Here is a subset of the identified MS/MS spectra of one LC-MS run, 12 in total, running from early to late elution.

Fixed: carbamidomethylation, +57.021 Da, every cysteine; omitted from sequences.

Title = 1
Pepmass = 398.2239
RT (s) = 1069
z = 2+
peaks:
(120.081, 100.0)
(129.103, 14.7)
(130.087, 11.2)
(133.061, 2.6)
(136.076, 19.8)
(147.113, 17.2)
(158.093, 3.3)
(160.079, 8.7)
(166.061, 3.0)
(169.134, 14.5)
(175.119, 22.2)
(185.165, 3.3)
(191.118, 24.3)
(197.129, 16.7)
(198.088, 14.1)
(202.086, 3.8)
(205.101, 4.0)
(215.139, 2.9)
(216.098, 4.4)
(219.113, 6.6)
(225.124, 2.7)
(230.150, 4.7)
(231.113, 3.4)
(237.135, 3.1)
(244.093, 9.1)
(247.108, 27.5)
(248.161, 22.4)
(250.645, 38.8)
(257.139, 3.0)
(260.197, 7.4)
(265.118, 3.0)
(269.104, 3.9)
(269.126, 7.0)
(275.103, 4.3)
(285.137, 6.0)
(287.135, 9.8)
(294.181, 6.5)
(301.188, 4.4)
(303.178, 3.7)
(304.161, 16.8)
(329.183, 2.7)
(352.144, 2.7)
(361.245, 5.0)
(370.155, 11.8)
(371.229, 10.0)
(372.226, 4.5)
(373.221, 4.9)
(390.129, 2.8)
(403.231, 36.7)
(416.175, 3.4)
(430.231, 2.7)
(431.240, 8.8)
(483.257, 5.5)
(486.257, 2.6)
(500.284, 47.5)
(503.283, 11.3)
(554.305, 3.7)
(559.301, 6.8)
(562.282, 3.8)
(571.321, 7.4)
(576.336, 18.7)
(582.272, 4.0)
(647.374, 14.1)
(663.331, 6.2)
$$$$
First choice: FAGSAITK selected as M+1
Confidence: confident, 98%
What each peak is: 120.081 is immonium F, 129.103 is y1-H2O, 130.087 is y1-NH3, 147.113 is y1, 191.118 is a2, 198.088 is internal-AGS-H2O, 216.098 is internal-AGS, 219.113 is b2, 230.150 is y2-H2O, 248.161 is y2, 287.135 is internal-AGSA, 329.183 is internal-GSAI, 361.245 is y3, 576.336 is y6, 647.374 is y7

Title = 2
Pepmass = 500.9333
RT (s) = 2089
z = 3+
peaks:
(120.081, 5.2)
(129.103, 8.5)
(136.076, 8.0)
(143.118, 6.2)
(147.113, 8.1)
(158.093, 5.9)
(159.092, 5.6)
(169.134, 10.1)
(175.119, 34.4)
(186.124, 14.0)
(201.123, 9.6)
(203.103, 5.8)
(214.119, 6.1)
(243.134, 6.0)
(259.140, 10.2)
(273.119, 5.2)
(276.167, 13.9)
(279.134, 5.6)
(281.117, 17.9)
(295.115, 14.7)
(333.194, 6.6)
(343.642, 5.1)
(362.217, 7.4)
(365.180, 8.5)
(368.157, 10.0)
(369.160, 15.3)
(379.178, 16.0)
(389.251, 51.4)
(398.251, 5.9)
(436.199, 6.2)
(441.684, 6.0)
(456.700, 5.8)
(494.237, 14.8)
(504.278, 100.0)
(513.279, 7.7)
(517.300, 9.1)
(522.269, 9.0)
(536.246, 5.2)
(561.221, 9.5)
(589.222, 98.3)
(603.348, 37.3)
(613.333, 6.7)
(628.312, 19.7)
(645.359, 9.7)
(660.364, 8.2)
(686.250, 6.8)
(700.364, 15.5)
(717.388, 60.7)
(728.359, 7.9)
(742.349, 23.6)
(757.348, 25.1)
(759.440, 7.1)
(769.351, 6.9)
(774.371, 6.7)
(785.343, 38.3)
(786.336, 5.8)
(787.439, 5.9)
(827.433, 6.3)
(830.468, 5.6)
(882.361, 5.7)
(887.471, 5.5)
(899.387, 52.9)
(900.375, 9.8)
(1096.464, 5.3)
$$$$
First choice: RQLDDNLQEQLK selected as M+1
Confidence: probable, 85%
What each peak is: 129.103 is y1-H2O, 147.113 is y1, 398.251 is b3, 513.279 is b4, 517.300 is y4, 628.312 is b5, 645.359 is y5, 742.349 is b6

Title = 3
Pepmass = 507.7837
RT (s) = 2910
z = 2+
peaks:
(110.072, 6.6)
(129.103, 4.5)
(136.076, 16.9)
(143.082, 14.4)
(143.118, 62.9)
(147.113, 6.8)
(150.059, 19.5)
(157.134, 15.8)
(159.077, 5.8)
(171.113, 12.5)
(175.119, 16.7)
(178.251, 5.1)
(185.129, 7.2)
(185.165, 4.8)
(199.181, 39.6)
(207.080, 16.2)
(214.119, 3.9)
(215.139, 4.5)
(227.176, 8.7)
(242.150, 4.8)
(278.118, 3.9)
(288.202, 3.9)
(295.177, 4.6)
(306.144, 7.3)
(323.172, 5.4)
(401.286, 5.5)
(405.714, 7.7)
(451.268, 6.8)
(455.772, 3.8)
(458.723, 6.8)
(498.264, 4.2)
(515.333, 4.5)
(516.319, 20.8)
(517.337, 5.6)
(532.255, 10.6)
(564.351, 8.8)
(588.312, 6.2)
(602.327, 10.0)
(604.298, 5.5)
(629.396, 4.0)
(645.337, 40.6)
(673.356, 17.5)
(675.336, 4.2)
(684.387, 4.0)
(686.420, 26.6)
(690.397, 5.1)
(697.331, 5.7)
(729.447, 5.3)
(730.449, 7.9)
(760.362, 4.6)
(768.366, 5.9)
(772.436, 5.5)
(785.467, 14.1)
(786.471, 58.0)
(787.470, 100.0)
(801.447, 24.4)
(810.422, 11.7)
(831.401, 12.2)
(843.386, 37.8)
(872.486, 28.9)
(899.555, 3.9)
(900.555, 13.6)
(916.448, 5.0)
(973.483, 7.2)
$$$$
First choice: AAAN[+0.9840]GIDIIR
Confidence: confident, 99%
What each peak is: 143.082 is b2, 175.119 is y1, 214.119 is b3, 288.202 is y2, 401.286 is y3, 516.319 is y4, 629.396 is y5, 686.420 is y6, 801.447 is y7, 872.486 is y8

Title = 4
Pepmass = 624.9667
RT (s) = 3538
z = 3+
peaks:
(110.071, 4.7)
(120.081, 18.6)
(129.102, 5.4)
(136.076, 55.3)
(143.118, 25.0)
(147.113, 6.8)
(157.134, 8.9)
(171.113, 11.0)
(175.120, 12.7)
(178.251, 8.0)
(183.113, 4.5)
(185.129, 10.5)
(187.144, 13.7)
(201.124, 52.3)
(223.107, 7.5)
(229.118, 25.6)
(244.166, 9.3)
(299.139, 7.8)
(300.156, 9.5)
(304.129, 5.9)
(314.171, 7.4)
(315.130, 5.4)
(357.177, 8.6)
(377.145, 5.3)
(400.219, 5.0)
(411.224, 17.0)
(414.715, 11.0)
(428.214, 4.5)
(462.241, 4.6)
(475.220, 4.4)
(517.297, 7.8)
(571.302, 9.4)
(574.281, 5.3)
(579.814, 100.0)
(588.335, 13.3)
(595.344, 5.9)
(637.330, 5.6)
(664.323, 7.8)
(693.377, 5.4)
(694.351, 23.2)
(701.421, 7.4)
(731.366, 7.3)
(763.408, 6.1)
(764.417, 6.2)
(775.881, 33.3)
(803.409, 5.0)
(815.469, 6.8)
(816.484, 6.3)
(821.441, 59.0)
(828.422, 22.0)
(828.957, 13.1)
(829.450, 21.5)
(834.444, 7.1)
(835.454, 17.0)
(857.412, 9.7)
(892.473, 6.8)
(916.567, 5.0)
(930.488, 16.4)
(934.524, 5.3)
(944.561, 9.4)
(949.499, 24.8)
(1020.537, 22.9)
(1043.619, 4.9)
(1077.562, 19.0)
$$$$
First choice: ASYYNDPQLRPMFNR selected as M+1
Confidence: confident, 99%
What each peak is: 120.081 is immonium F, 136.076 is immonium Y, 175.120 is y1, 304.129 is b3-H2O, 571.302 is y9-NH3 2+, 579.814 is y9 2+, 637.330 is y10 2+, 664.323 is y5, 694.351 is y11 2+, 775.881 is y12 2+, 803.409 is y6-NH3, 857.412 is y13 2+

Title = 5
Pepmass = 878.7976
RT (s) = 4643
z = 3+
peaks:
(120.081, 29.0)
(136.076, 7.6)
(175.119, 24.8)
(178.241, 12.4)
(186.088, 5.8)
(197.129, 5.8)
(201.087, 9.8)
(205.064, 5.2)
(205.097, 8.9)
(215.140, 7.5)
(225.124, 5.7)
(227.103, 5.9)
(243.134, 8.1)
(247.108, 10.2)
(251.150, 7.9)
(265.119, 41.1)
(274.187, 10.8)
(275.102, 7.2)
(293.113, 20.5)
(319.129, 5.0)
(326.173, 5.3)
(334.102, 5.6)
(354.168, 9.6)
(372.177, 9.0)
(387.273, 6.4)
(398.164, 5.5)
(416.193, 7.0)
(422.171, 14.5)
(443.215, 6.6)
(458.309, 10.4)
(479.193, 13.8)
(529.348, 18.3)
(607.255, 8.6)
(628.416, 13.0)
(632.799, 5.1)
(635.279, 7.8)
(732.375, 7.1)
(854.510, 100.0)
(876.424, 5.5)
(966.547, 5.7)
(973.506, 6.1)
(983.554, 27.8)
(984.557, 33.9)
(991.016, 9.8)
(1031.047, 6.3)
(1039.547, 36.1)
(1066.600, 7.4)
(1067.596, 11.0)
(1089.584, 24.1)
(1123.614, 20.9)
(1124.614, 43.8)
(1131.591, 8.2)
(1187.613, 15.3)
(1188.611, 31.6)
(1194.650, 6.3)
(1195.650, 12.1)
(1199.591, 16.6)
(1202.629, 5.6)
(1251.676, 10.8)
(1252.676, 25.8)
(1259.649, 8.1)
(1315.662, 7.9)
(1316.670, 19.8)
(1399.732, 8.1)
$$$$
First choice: ELEALPPGPGNDLQIPDTHLTLHR selected as M+1
Confidence: probable, 90%
What each peak is: 175.119 is y1, 215.140 is a2, 225.124 is b2-H2O, 243.134 is b2, 326.173 is internal-IPD, 354.168 is b3-H2O, 372.177 is b3, 443.215 is b4, 991.016 is y18 2+, 1039.547 is y19 2+, 1089.584 is y9, 1187.613 is y22-NH3 2+, 1252.676 is y23 2+

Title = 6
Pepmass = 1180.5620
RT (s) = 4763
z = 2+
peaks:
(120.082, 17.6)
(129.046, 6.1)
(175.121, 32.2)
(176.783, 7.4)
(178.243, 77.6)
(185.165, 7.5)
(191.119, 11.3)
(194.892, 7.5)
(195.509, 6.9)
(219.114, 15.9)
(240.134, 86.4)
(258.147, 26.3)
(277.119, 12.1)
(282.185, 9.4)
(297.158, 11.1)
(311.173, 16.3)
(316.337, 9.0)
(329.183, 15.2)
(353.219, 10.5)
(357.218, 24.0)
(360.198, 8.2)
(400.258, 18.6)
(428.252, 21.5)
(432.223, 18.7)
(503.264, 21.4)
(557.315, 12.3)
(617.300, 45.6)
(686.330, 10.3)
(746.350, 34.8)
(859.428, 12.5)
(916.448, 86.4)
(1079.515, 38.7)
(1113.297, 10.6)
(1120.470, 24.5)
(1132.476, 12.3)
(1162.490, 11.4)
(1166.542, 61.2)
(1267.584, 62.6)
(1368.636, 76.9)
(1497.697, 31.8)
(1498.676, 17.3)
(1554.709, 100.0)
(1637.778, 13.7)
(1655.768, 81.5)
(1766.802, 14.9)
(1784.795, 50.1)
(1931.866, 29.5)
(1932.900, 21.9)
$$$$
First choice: GSLVAFETGETTSYGLENAQER selected as M+1
Confidence: confident, 99%
What each peak is: 120.082 is immonium F, 175.121 is y1, 191.119 is internal-AF-CO, 219.114 is internal-AF, 240.134 is b3-H2O, 258.147 is b3, 277.119 is internal-FE, 357.218 is b4, 400.258 is a5, 428.252 is b5, 432.223 is y3, 503.264 is y4, 557.315 is b6-H2O, 617.300 is y5, 746.350 is y6, 859.428 is y7, 916.448 is y8, 1079.515 is y9, 1166.542 is y10, 1267.584 is y11, 1368.636 is y12, 1497.697 is y13, 1554.709 is y14, 1655.768 is y15, 1766.802 is y16-H2O, 1784.795 is y16, 1931.866 is y17

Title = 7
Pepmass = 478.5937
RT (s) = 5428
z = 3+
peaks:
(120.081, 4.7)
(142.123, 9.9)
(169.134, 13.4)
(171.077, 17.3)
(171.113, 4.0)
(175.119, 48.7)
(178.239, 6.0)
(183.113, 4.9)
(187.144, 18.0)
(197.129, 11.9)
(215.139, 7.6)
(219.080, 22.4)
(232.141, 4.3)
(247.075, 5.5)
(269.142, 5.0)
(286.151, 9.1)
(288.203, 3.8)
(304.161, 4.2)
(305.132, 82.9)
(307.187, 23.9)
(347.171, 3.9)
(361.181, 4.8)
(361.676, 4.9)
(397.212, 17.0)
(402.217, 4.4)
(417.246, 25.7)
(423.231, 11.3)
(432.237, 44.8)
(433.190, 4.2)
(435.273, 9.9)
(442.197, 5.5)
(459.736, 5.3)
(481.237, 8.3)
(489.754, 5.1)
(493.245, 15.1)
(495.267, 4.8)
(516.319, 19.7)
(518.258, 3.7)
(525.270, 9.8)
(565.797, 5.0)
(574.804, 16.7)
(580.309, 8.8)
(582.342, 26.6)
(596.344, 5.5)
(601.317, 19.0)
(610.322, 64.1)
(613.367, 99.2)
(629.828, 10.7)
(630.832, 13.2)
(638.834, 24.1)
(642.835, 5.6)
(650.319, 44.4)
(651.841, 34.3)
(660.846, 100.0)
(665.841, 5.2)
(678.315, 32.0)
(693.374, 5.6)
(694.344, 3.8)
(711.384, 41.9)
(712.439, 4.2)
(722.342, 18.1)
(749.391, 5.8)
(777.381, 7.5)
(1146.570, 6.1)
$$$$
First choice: ITAVADLVPVLER + a calcium ion in place of two protons (+37.947 Da) (site open)
Confidence: probable, 90%
What each peak is: 171.113 is internal-AV, 175.119 is y1, 187.144 is a2, 197.129 is b2-H2O, 215.139 is b2, 286.151 is y2-H2O, 304.161 is y2, 307.187 is y5 2+, 417.246 is y3, 481.237 is y8-NH3 2+, 489.754 is y8 2+, 516.319 is y4, 525.270 is y9 2+, 565.797 is y10-H2O 2+, 574.804 is y10 2+, 596.344 is y5-NH3, 601.317 is y11-H2O 2+, 610.322 is y11 2+, 613.367 is y5, 651.841 is y12-H2O 2+, 660.846 is y12 2+, 694.344 is a7, 712.439 is y6, 722.342 is b7

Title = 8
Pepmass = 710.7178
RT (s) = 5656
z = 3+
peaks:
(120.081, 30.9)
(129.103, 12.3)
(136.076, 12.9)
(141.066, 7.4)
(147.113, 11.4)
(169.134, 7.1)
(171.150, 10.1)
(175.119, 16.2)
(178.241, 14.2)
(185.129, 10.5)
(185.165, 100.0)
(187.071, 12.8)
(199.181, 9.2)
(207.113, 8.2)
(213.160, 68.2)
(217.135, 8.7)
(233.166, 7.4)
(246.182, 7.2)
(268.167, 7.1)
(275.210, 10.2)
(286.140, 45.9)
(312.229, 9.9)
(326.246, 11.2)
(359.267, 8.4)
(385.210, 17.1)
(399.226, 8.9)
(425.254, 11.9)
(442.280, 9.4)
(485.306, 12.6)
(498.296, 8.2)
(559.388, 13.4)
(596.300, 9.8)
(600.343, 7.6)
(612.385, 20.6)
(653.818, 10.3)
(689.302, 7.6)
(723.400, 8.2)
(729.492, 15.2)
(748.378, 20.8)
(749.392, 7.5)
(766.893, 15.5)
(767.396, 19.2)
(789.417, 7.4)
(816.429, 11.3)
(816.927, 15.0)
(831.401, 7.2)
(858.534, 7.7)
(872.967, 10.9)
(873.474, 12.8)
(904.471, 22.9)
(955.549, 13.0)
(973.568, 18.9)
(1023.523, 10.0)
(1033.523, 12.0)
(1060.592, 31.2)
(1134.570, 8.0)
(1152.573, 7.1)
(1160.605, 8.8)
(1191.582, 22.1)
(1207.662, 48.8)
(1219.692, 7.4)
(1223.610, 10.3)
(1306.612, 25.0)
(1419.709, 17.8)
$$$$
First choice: ADVVLVILDGTEGVTEQDKK selected as M+1
Confidence: confident, 99%
What each peak is: 129.103 is y1-H2O, 147.113 is y1, 187.071 is b2, 275.210 is y2, 286.140 is b3, 312.229 is internal-VVL, 326.246 is internal-LVI, 385.210 is b4, 399.226 is internal-ILDG, 498.296 is b5, 596.300 is y11 2+, 653.818 is y12 2+, 748.378 is y6, 766.893 is y14 2+, 767.396 is y14 2+ M+1, 816.429 is y15 2+, 816.927 is y15 2+ M+1, 872.967 is y16 2+, 873.474 is y16 2+ M+1, 904.471 is y8, 1033.523 is y9, 1134.570 is y10, 1191.582 is y11, 1207.662 is b12-H2O, 1306.612 is y12, 1419.709 is y13

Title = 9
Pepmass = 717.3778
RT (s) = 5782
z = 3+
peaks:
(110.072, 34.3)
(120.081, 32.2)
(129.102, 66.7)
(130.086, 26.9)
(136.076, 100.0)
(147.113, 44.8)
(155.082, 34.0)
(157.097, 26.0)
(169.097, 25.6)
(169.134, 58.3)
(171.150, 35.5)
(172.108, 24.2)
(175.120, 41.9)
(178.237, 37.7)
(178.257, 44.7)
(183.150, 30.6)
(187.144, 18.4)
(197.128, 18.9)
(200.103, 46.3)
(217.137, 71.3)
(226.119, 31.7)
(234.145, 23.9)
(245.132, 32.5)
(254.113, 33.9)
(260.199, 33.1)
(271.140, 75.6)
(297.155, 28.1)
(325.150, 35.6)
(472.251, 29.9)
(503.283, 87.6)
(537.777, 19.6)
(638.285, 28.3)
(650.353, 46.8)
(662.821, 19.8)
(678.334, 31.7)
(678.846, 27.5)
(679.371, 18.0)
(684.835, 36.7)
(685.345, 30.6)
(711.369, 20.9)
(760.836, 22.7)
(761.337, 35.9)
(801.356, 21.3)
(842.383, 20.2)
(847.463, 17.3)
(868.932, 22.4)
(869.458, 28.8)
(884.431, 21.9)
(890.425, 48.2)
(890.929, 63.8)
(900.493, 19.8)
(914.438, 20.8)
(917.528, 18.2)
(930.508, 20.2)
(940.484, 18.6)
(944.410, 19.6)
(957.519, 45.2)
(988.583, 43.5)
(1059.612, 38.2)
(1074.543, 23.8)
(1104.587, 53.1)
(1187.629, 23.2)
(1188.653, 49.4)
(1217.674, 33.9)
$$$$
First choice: QAAAAGADYLLFGHIFPTASK selected as M+1
Confidence: confident, 99%
What each peak is: 110.072 is immonium H, 120.081 is immonium F, 129.102 is y1-H2O, 130.086 is y1-NH3, 136.076 is immonium Y, 147.113 is y1, 172.108 is a2, 200.103 is b2, 234.145 is y2, 254.113 is b3-NH3, 271.140 is b3, 325.150 is b4-NH3, 503.283 is y5, 638.285 is b8-H2O, 650.353 is y6, 684.835 is b14-H2O 2+, 711.369 is parent-NH3 3+, 801.356 is b9-H2O, 900.493 is y8, 914.438 is b10-H2O, 940.484 is y9-NH3, 957.519 is y9, 1104.587 is y10, 1217.674 is y11

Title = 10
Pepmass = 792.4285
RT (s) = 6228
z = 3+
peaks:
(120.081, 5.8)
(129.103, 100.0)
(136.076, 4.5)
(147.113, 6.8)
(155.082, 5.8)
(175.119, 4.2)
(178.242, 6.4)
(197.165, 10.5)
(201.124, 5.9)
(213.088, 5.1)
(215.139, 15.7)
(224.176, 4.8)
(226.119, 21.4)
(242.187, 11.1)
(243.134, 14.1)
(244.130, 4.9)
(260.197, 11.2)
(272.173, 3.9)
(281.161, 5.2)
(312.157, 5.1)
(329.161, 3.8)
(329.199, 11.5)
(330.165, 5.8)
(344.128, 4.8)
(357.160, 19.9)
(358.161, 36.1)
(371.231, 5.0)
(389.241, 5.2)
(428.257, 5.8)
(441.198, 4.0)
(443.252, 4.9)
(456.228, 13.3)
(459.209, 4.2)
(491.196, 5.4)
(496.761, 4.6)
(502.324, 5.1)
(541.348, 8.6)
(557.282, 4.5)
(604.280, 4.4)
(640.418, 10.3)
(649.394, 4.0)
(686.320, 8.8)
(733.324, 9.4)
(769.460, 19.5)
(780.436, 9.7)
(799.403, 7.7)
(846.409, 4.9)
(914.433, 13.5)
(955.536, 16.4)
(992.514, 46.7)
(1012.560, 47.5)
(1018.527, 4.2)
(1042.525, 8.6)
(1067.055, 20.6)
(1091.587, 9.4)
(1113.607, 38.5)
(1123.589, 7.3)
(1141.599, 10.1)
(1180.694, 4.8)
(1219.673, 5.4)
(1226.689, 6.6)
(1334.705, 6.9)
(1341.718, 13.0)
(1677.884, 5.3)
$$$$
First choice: KIPGAMVTELDKVPDMFLELK selected as M+1
Confidence: confident, 99%
What each peak is: 120.081 is immonium F, 129.103 is y1-H2O, 147.113 is y1, 224.176 is b2-H2O, 226.119 is internal-PGA, 242.187 is b2, 260.197 is y2, 312.157 is internal-VPD, 330.165 is internal-VTE, 344.128 is internal-PDM, 357.160 is internal-PGAM, 358.161 is internal-ELD, 371.231 is y3-H2O, 389.241 is y3, 443.252 is internal-VTEL, 456.228 is internal-PGAMV, 459.209 is internal-TELD, 491.196 is internal-PDMF, 496.761 is y8 2+, 502.324 is y4, 604.280 is internal-PDMFL, 649.394 is y5, 733.324 is internal-PDMFLE, 780.436 is y6, 992.514 is y8, 1018.527 is y18 2+, 1067.055 is y19 2+, 1091.587 is y9, 1123.589 is y20 2+, 1219.673 is y10, 1334.705 is y11, 1677.884 is y14

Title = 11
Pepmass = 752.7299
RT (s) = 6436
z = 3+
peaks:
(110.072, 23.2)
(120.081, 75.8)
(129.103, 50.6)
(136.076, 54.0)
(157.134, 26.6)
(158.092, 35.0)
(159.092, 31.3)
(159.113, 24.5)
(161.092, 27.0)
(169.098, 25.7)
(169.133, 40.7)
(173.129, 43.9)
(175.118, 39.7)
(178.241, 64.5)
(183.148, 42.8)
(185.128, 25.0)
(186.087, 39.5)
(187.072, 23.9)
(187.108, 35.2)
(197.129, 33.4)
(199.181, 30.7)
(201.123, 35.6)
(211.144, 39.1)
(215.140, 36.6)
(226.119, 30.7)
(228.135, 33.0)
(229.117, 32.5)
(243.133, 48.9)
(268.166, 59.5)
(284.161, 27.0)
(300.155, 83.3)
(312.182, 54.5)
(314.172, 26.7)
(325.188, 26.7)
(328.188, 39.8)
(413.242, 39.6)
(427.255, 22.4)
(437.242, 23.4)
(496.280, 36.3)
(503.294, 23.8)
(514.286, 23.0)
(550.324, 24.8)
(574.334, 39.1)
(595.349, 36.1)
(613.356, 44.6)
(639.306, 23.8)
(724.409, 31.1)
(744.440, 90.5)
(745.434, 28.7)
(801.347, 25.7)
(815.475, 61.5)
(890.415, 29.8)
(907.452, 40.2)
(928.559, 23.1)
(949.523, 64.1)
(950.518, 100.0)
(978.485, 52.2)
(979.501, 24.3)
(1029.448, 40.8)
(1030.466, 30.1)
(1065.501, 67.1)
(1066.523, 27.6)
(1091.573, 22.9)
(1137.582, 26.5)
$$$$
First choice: MPDTAGEVIDVAQLAGLAAGVTR selected as M+1
Confidence: probable, 90%
What each peak is: 158.092 is y1-NH3, 175.118 is y1, 503.294 is y5, 574.334 is y6, 744.440 is y8, 801.347 is b8, 815.475 is y9, 928.559 is y10, 1029.448 is b10

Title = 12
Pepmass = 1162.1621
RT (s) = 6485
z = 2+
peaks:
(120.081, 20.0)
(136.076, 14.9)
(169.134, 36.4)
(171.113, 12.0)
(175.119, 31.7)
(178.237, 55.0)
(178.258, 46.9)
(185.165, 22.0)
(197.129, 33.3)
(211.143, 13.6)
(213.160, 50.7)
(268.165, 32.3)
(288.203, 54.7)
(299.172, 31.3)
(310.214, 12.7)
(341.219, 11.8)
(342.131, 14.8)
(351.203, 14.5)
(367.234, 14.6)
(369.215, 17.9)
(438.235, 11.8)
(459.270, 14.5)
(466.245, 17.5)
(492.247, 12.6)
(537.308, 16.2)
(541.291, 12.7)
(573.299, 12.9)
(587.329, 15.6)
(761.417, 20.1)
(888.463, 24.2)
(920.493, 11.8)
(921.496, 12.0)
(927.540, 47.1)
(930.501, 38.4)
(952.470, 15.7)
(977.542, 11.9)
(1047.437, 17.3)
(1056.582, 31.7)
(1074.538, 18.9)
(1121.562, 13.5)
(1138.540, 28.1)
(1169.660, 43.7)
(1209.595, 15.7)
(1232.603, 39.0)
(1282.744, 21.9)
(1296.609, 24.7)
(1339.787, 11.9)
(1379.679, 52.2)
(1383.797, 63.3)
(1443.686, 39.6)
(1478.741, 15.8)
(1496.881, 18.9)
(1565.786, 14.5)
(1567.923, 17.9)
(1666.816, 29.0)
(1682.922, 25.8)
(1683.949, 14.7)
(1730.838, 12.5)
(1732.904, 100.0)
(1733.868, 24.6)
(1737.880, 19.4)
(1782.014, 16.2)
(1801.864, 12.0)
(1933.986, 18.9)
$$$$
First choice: GLQLEVDAITILEGGLIQGINR selected as M+1
Confidence: confident, 99%
What each peak is: 171.113 is b2, 175.119 is y1, 299.172 is b3, 341.219 is internal-GGLI, 459.270 is y4, 541.291 is b5, 587.329 is y5, 921.496 is b9-H2O, 927.540 is y9, 1056.582 is y10, 1169.660 is y11, 1282.744 is y12, 1383.797 is y13, 1496.881 is y14, 1567.923 is y15, 1682.922 is y16, 1782.014 is y17

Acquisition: Species: Moorella thermoacetica ATCC 39073. Proteolysis: trypsin. Instrument: Orbitrap Fusion Lumos; fragmentation: HCD.